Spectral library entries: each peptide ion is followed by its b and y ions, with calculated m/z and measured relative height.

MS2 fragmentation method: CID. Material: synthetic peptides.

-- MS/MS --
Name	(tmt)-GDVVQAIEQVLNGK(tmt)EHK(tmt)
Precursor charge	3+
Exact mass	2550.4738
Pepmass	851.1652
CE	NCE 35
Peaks
287.192 [2.9] b1
376.276 [100.0] y1
402.219 [42.8] b2
500.321 [11.4] y4^2+
501.287 [28.6] b3
513.335 [37.1] y2
528.832 [28.6] y5^2+
600.355 [34.3] b4
642.377 [40.0] y3
728.414 [28.6] b5
755.959 [34.3] y9^2+
799.451 [88.6] b6
820.480 [45.7] y10^2+
877.022 [25.7] y11^2+
912.535 [48.6] b7
955.559 [31.4] b14^2+
976.570 [22.9] y13^2+
999.635 [11.4] y4
1020.081 [28.6] b15^2+
1026.104 [31.4] y14^2+
1041.578 [22.9] b8
1056.657 [28.6] y5
1075.639 [65.7] y15^2+
1088.610 [31.4] b16^2+
1133.152 [8.6] y16^2+
1169.636 [17.1] b9
1170.700 [34.3] y6
1268.705 [20.0] b10
1283.784 [25.7] y7
1381.789 [8.6] b11
1382.852 [11.4] y8
1495.832 [8.6] b12

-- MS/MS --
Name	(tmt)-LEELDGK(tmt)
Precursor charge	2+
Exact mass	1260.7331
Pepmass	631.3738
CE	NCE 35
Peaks
343.254 [10.0] b1
376.276 [10.0] y1
433.297 [100.0] y2
472.297 [17.0] b2
548.324 [11.0] y3
601.339 [21.0] b3
661.408 [12.0] y4
714.424 [8.0] b4
790.451 [13.0] y5
829.450 [90.0] b5
886.472 [3.0] b6
919.493 [17.0] y6

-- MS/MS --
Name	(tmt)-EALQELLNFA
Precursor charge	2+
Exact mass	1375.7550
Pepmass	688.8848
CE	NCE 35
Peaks
237.123 [14.3] y2
351.166 [35.7] y3
464.250 [21.4] y4
543.334 [14.3] b3
577.334 [35.7] y5
671.393 [50.0] b4
800.435 [28.6] b5
913.519 [78.6] b6
1026.603 [100.0] b7
1140.646 [57.1] b8

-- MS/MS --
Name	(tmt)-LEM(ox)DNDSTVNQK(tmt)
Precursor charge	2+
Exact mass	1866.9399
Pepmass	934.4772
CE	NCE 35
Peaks
376.276 [11.1] y1
472.297 [11.1] b2
504.334 [11.1] y2
618.377 [22.2] y3
734.359 [33.3] b4
905.525 [100.0] y6
963.429 [44.4] b6
1134.595 [66.7] y8
1250.577 [11.1] b9

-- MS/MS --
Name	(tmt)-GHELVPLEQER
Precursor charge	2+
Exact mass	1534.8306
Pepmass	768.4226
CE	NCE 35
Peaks
287.192 [6.0] b1
304.162 [1.0] y2
424.251 [18.0] b2
432.220 [19.0] y3
552.816 [3.0] b8^2+
553.293 [42.0] b3
561.263 [5.0] y4
625.330 [2.0] y10^2+
666.377 [100.0] b4
674.347 [2.0] y5
681.367 [3.0] b10^2+
771.400 [21.0] y6
862.498 [1.0] b6
870.468 [23.0] y7
975.582 [6.0] b7
983.552 [37.0] y8
1104.625 [15.0] b8
1112.595 [16.0] y9
1232.684 [3.0] b9
1249.654 [10.0] y10
1361.726 [13.0] b10

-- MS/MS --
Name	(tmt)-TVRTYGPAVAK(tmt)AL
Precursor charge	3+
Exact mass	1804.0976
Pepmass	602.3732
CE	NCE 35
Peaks
203.139 [1.2] y2
280.702 [1.2] y3^2+
293.697 [15.1] b3^2+
331.218 [9.3] b1
344.221 [7.0] b4^2+
401.273 [2.3] y6^2+
425.753 [3.5] b5^2+
430.286 [12.8] b2
449.800 [7.0] y7^2+
454.264 [26.7] b6^2+
478.311 [2.3] y8^2+
502.790 [19.8] b7^2+
538.309 [59.3] b8^2+
560.397 [50.0] y3
586.387 [3.5] b3
587.843 [88.4] b9^2+
610.366 [2.3] y10^2+
623.361 [18.6] b10^2+
631.434 [100.0] y4
687.435 [12.8] b4
688.417 [10.5] y11^2+
730.502 [46.5] y5
737.951 [24.4] y12^2+
801.540 [26.7] y6
850.498 [4.7] b5
898.592 [23.3] y7
907.520 [5.8] b6
955.614 [14.0] y8
1075.610 [8.1] b8
1118.677 [8.1] y9
1174.678 [9.3] b9
1219.725 [5.8] y10
1245.715 [8.1] b10

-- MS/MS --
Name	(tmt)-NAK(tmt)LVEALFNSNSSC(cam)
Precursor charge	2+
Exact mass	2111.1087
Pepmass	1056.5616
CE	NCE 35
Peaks
344.213 [4.5] b1
353.113 [2.2] y3
415.250 [4.5] b2
467.155 [3.4] y4
554.188 [9.0] y5
592.874 [46.1] b7^2+
649.416 [38.2] b8^2+
668.230 [14.6] y6
722.950 [41.6] b9^2+
772.508 [32.6] b3
779.971 [70.8] b10^2+
815.299 [28.1] y7
823.488 [43.8] b11^2+
849.440 [6.7] y13^2+
880.509 [58.4] b12^2+
884.959 [7.9] y14^2+
885.592 [43.8] b4
924.025 [61.8] b13^2+
928.383 [22.5] y8
967.541 [59.6] b14^2+
984.661 [67.4] b5
999.420 [24.7] y9
1113.703 [73.0] b6
1128.463 [13.5] y10
1184.740 [67.4] b7
1227.531 [5.6] y11
1297.824 [100.0] b8
1340.615 [4.5] y12
1444.893 [70.8] b9
1558.936 [27.0] b10
1645.968 [10.1] b11
1697.873 [4.5] y13
1760.011 [4.5] b12
1768.910 [5.6] y14
1847.043 [2.2] b13

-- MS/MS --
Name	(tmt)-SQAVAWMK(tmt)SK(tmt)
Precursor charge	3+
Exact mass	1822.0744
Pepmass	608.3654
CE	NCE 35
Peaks
317.202 [25.0] b1
376.276 [41.0] y1
410.786 [36.0] y3^2+
445.261 [44.0] b2
463.308 [67.0] y2
476.307 [64.0] y4^2+
516.298 [74.0] b3
569.346 [100.0] y5^2+
615.366 [59.0] b4
654.399 [76.0] y7^2+
680.894 [85.0] b8^2+
686.403 [90.0] b5
689.918 [80.0] y8^2+
724.410 [35.0] b9^2+
753.947 [73.0] y9^2+
820.566 [48.0] y3
872.483 [30.0] b6
951.606 [34.0] y4
1003.523 [18.0] b7
1137.685 [16.0] y5
1208.723 [18.0] y6
1307.791 [4.0] y7
1360.781 [1.0] b8
1378.828 [2.0] y8
1506.887 [1.0] y9

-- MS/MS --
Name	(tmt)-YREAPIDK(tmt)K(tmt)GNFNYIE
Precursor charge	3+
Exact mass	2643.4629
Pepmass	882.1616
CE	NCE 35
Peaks
480.279 [3.2] b6^2+
538.251 [48.4] y4
549.335 [6.4] b2
678.377 [9.7] b3
716.422 [9.7] b8^2+
749.414 [6.4] b4
799.362 [3.2] y6
843.467 [6.4] y10^2+
846.467 [3.2] b5
856.384 [3.2] y7
895.051 [9.7] b9^2+
923.561 [6.4] b10^2+
948.535 [16.1] y12^2+
959.551 [6.4] b6
980.583 [9.7] b11^2+
984.054 [9.7] y13^2+
1048.575 [9.7] y14^2+
1054.117 [6.4] b12^2+
1074.578 [100.0] b7
1111.138 [9.7] b13^2+
1126.626 [6.4] y15^2+
1192.670 [12.9] b14^2+
1213.641 [3.2] y8
1570.899 [19.3] y9